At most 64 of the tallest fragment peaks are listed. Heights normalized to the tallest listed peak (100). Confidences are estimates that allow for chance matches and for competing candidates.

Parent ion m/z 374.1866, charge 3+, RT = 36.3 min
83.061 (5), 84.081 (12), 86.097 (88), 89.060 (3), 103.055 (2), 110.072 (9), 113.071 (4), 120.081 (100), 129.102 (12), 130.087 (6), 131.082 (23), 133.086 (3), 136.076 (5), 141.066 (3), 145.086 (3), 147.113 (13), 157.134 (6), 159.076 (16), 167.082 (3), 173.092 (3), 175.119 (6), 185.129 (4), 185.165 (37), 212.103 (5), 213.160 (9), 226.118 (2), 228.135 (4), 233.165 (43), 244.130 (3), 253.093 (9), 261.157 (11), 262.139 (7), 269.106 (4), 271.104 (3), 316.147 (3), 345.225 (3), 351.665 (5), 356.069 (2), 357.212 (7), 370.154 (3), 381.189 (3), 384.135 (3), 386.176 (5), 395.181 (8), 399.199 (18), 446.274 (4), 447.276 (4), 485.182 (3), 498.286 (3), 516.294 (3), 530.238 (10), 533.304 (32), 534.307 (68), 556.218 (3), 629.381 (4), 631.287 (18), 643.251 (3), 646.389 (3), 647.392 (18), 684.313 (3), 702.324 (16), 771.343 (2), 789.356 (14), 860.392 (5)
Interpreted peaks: y1 +K 147.11, y2 +D 262.14, y3 +H 399.20, y4 +M 530.24, y5 +T 631.29, y5²⁺ 316.15, y6 +A 702.32, y6²⁺ 351.67, y7 +S 789.36, y7²⁺ 395.18, y8 +A 860.39, b2 +FI 261.16, y1-H2O 129.10, y1-NH3 130.09, y2-H2O 244.13, y3-H2O 381.19, y6-H2O 684.31, y7-H2O 771.34, y7-H2O²⁺ 386.18, a2 233.17, internal AS-CO 131.08, internal AS-H2O 141.07, internal IA-CO 157.13, internal AS 159.08, internal AT 173.09, internal IA 185.13, internal HD 253.09, internal MH 269.11, internal TMH 370.15, internal MHD 384.14, internal TMHD 485.18, imm(K-NH3) 84.08, imm(L/I) 86.10, imm(H) 110.07, imm(F) 120.08
Possible identities:
1) FIASATMHDK	99%
Modified residues: none
Theoretical neutral mass: 1119.5383 Da
Explained intensity: 66%
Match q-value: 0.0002
Protein: OmpA-related protein (PBR_2166, D8DWT8)
Residues: 888-897
Organism: Segatella baroniae
Precursor neutral mass: 1119.538 Da
Probably mixed in: VLSTGIR (2+, m/z 373.23): y1 175.12, b2 213.16, y3 345.23, y4 446.27, y5 533.30, y6 646.39

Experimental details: The sample was taken from Segatella baroniae B14. Conditions of this sample: strain: B14; material: cells; medium: M2-B. Cleavage enzyme: trypsin. Spectra from Q Exactive HF, fragmentation method HCD.